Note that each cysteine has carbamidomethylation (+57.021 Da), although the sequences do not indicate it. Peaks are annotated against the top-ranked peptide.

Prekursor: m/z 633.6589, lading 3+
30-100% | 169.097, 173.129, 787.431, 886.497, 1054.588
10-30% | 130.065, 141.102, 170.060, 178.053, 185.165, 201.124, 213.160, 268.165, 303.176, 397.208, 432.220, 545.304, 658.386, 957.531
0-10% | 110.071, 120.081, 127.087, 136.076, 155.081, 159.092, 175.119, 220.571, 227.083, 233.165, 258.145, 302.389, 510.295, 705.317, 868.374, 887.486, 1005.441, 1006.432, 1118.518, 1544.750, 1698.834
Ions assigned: 173.129 is a2+, 268.165 is int. LGP, 303.176 is y2+, 432.220 is y3+, 201.124 is b2+, 1698.834 is y15+, 175.119 is y1+, 110.071 is imm. H, 1005.441 is y8+, 705.317 is y6+, 868.374 is y7+, 136.076 is imm. Y, 1544.750 is y13+, 1118.518 is y9+, 258.145 is b3+
Top hit: SLGPAELLLHYGTDEQR (99%)
Precursor error: +0.8 ppm | Explained intensity: 26% | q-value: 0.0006 | Observed mass: 1897.955 Da | Residues the ladder does not order: S1-L2, A5-L8, G12-D14

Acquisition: The protease used was trypsin. Mass spectrometer used: Orbitrap Fusion. Fragment peaks have been charge-reduced to 1+ wherever their charge could be determined.